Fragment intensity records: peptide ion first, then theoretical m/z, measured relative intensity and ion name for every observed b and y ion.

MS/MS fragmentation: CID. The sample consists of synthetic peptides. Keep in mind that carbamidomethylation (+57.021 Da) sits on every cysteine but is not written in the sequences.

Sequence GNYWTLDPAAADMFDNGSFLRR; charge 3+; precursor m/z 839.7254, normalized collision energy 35
296.190 (2) [y4^2]
331.220 (4) [y2]
335.135 (45) [b3]
368.217 (7) [y6^2]
425.238 (25) [y7^2]
444.304 (5) [y3]
482.752 (10) [y8^2]
521.214 (46) [b4]
556.286 (14) [y9^2]
591.373 (5) [y4]
622.262 (141) [b5]
678.405 (12) [y5]
679.320 (20) [y11^2]
735.346 (60) [b6]
735.426 (60) [y6]
750.357 (131) [y13^2]
785.875 (49) [y14^2]
834.402 (3) [y15^2]
849.469 (36) [y7]
850.373 (35) [b7]
891.915 (532) [y16^2]
947.426 (29) [b8]
948.457 (568) [y17^2]
964.496 (14) [y8]
998.981 (1000) [y18^2]
1018.463 (17) [b9]
1089.500 (13) [b10]
1092.021 (634) [y19^2]
1111.564 (9) [y9]
1160.537 (8) [b11]
1172.029 (9) [b21^2]
1173.552 (53) [y20^2]
1230.574 (4) [y21^2]
1242.605 (13) [y10]
1275.564 (2) [b12]
1406.604 (1) [b13]
1428.669 (1) [y12]
1499.706 (3) [y13]
1667.796 (1) [y15]

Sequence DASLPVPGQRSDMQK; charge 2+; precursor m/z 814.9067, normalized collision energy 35
274.103 (33) [b3]
275.171 (26) [y2]
387.187 (36) [b4]
406.212 (110) [y3]
446.719 (16) [y7^2]
484.240 (51) [b5]
511.275 (13) [b10^2]
521.239 (21) [y4]
523.756 (347) [y9^2]
573.290 (33) [y10^2]
583.309 (64) [b6]
608.271 (19) [y5]
612.304 (35) [b12^2]
621.817 (521) [y11^2]
678.359 (158) [y12^2]
680.361 (30) [b7]
721.875 (177) [y13^2]
737.383 (21) [b8]
741.854 (78) [b14^2]
757.393 (756) [y14^2]
764.372 (76) [y6]
865.441 (10) [b9]
892.431 (21) [y7]
949.452 (35) [y8]
1021.543 (36) [b10]
1046.505 (1000) [y9]
1108.575 (26) [b11]
1145.573 (59) [y10]
1223.601 (176) [b12]
1242.626 (585) [y11]
1354.642 (53) [b13]
1355.710 (33) [y12]
1442.742 (5) [y13]
1482.701 (84) [b14]

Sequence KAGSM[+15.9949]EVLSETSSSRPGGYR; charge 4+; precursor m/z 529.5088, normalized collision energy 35
169.595 (18) [y2^2]
175.119 (13) [y1]
198.106 (9) [y3^2]
200.139 (18) [b2]
226.616 (27) [y4^2]
235.798 (8) [y6^3]
246.118 (11) [b5^2]
257.161 (2) [b3]
275.143 (47) [y5^2]
310.639 (77) [b6^2]
322.830 (22) [y9^3]
338.182 (13) [y2]
344.193 (76) [b4]
353.193 (126) [y6^2]
356.512 (95) [y10^3]
360.173 (372) [b7^2]
395.204 (15) [y3]
396.709 (261) [y7^2]
399.527 (67) [y11^3]
416.715 (521) [b8^2]
428.537 (310) [y12^3]
440.225 (513) [y8^2]
452.225 (49) [y4]
460.231 (419) [b9^2]
466.232 (251) [y13^3]
483.741 (948) [y9^2]
491.228 (82) [b5]
499.255 (101) [y14^3]
524.753 (4) [b10^2]
534.265 (150) [y10^2]
542.269 (4) [y15^3]
549.278 (230) [y5]
555.270 (27) [b16^3]
574.277 (15) [b17^3]
575.276 (421) [b11^2]
591.281 (108) [y16^3]
598.786 (403) [y11^2]
618.792 (233) [b12^2]
620.271 (281) [b6]
620.292 (281) [y17^3]
639.299 (58) [y18^3]
642.302 (1000) [y12^2]
647.639 (49) [b19^3]
662.308 (180) [b13^2]
662.978 (180) [y19^3]
698.844 (840) [y13^2]
705.379 (95) [y6]
705.824 (95) [b14^2]
719.339 (285) [b7]
748.379 (23) [y14^2]
783.875 (39) [b15^2]
792.411 (28) [y7]
812.900 (9) [y15^2]
832.401 (203) [b16^2]
832.423 (203) [b8]
879.443 (1) [y8]
886.418 (25) [y16^2]
889.423 (10) [b18^2]
919.455 (38) [b9]
1048.498 (22) [b10]
1149.546 (4) [b11]

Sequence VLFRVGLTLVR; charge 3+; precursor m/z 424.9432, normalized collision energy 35
175.119 (10) [y1]
213.160 (167) [b2]
244.663 (27) [y4^2]
274.187 (167) [y2]
301.205 (8) [y5^2]
308.202 (6) [b5^2]
329.716 (11) [y6^2]
336.713 (11) [b6^2]
360.228 (9) [b3]
379.250 (35) [y7^2]
387.271 (128) [y3]
393.255 (43) [b7^2]
443.779 (45) [b8^2]
457.301 (32) [y8^2]
488.319 (60) [y4]
500.321 (644) [b9^2]
516.329 (7) [b4]
530.835 (1000) [y9^2]
549.855 (1) [b10^2]
587.377 (129) [y10^2]
601.403 (10) [y5]
615.398 (5) [b5]
658.425 (15) [y6]
672.419 (13) [b6]
757.493 (5) [y7]
785.503 (18) [b7]
886.551 (6) [b8]
999.635 (1) [b9]

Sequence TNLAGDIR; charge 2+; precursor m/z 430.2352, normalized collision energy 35
175.119 (95) [y1]
216.098 (606) [b2]
266.148 (15) [y5^2]
288.203 (472) [y2]
322.690 (78) [y6^2]
329.182 (544) [b3]
379.711 (58) [y7^2]
400.219 (364) [b4]
403.230 (170) [y3]
457.241 (26) [b5]
460.251 (939) [y4]
531.289 (1000) [y5]
572.267 (334) [b6]
644.373 (819) [y6]
685.352 (31) [b7]
758.416 (19) [y7]

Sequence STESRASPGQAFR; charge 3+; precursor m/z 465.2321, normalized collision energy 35
175.119 (16) [y1]
189.087 (91) [b2]
197.116 (3) [y3^2]
261.145 (11) [y4^2]
281.135 (9) [b5^2]
289.656 (4) [y5^2]
316.654 (15) [b6^2]
318.130 (9) [b3]
322.187 (27) [y2]
338.182 (536) [y6^2]
360.170 (156) [b7^2]
381.698 (34) [y7^2]
393.224 (84) [y3]
405.162 (5) [b4]
408.696 (36) [b8^2]
417.217 (7) [y8^2]
437.207 (71) [b9^2]
495.267 (26) [y9^2]
501.236 (56) [b10^2]
521.283 (49) [y4]
536.755 (29) [b11^2]
538.783 (139) [y10^2]
561.263 (14) [b5]
578.305 (73) [y5]
603.305 (1000) [y11^2]
610.289 (7) [b12^2]
632.300 (33) [b6]
653.829 (28) [y12^2]
675.357 (242) [y6]
719.332 (204) [b7]
762.389 (7) [y7]
816.385 (2) [b8]
833.426 (3) [y8]
873.406 (6) [b9]

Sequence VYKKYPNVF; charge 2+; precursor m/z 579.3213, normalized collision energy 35
166.086 (15) [y1]
260.168 (1) [b4^2]
263.139 (221) [b2]
265.155 (62) [y2]
379.198 (7) [y3]
384.208 (5) [y6^2]
390.226 (10) [b6^2]
391.234 (55) [b3]
447.248 (210) [b7^2]
448.255 (574) [y7^2]
476.250 (356) [y4]
496.782 (1000) [b8^2]
519.329 (126) [b4]
529.787 (602) [y8^2]
639.314 (244) [y5]
682.392 (388) [b5]
767.409 (468) [y6]
779.445 (48) [b6]
893.488 (298) [b7]
895.504 (776) [y7]
992.556 (42) [b8]
1058.567 (54) [y8]

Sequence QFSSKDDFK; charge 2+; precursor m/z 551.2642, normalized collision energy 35
276.134 (116) [b2]
294.181 (1000) [y2]
326.669 (3) [y5^2]
347.164 (2) [b6^2]
363.166 (17) [b3]
370.185 (7) [y6^2]
404.677 (16) [b7^2]
409.208 (117) [y3]
413.701 (29) [y7^2]
450.198 (13) [b4]
478.211 (31) [b8^2]
487.235 (44) [y8^2]
524.235 (110) [y4]
578.293 (8) [b5]
652.330 (23) [y5]
693.320 (49) [b6]
739.362 (40) [y6]
808.347 (686) [b7]
826.394 (215) [y7]
955.416 (71) [b8]
973.463 (18) [y8]

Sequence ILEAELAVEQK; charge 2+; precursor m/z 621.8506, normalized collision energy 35
227.175 (265) [b2]
275.171 (81) [y2]
344.205 (1) [y6^2]
356.218 (134) [b3]
404.214 (559) [y3]
408.727 (5) [y7^2]
427.255 (133) [b4]
444.245 (26) [y8^2]
503.282 (707) [y4]
508.767 (66) [y9^2]
556.298 (253) [b5]
565.309 (57) [y10^2]
574.320 (528) [y5]
669.382 (382) [b6]
687.404 (372) [y6]
740.419 (552) [b7]
816.446 (308) [y7]
839.487 (749) [b8]
887.483 (454) [y8]
968.530 (162) [b9]
1016.526 (1000) [y9]
1096.589 (144) [b10]
1129.610 (41) [y10]

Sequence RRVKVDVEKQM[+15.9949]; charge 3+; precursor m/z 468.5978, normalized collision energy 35
157.108 (4) [b2^2]
166.053 (113) [y1]
206.643 (6) [b3^2]
270.690 (21) [b4^2]
276.128 (95) [y4^2]
294.112 (37) [y2]
313.210 (18) [b2]
320.224 (16) [b5^2]
377.738 (1000) [b6^2]
383.176 (14) [y6^2]
412.278 (32) [b3]
422.207 (70) [y3]
427.272 (62) [b7^2]
432.710 (46) [y7^2]
491.793 (267) [b8^2]
540.373 (9) [b4]
546.292 (7) [y9^2]
551.249 (30) [y4]
555.841 (723) [b9^2]
619.870 (457) [b10^2]
624.342 (15) [y10^2]
639.441 (12) [b5]
650.318 (197) [y5]
754.468 (49) [b6]
765.345 (15) [y6]
853.537 (2) [b7]
864.413 (5) [y7]
982.579 (6) [b8]
992.508 (2) [y8]

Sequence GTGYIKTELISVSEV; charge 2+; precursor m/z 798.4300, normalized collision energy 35
247.129 (15) [y2]
334.161 (191) [y3]
361.198 (11) [b7^2]
379.161 (21) [b4]
425.719 (6) [b8^2]
433.229 (50) [y4]
482.261 (7) [b9^2]
492.245 (59) [b5]
520.261 (356) [y5]
582.319 (53) [b11^2]
609.353 (37) [y11^2]
620.340 (36) [b6]
631.853 (90) [b12^2]
633.345 (147) [y6]
675.369 (185) [b13^2]
719.395 (46) [y13^2]
721.388 (55) [b7]
739.891 (257) [b14^2]
746.429 (86) [y7]
769.919 (177) [y14^2]
850.430 (68) [b8]
875.472 (8) [y8]
963.515 (184) [b9]
976.520 (36) [y9]
1076.599 (1000) [b10]
1104.615 (79) [y10]
1163.631 (138) [b11]
1217.699 (48) [y11]
1262.699 (413) [b12]
1349.731 (101) [b13]
1380.762 (3) [y12]
1437.784 (7) [y13]

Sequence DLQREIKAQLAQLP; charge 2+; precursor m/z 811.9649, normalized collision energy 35
229.118 (3) [b2]
229.155 (3) [y2]
357.177 (11) [b3]
357.213 (11) [y3]
428.250 (10) [y4]
434.766 (1) [y8^2]
442.253 (4) [b7^2]
477.772 (12) [b8^2]
513.278 (37) [b4]
541.334 (21) [y5]
555.830 (12) [y10^2]
598.343 (68) [b10^2]
633.862 (40) [b11^2]
633.880 (40) [y11^2]
642.321 (89) [b5]
669.393 (20) [y6]
697.891 (201) [b12^2]
697.909 (201) [y12^2]
740.430 (191) [y7]
754.433 (1000) [b13^2]
754.451 (1000) [y13^2]
755.405 (663) [b6]
868.525 (29) [y8]
883.500 (155) [b7]
954.537 (73) [b8]
981.609 (22) [y9]
1082.595 (93) [b9]
1110.652 (7) [y10]
1195.679 (96) [b10]
1266.716 (64) [b11]
1266.753 (64) [y11]
1394.775 (15) [b12]
1394.811 (15) [y12]
1507.859 (3) [b13]
1507.896 (3) [y13]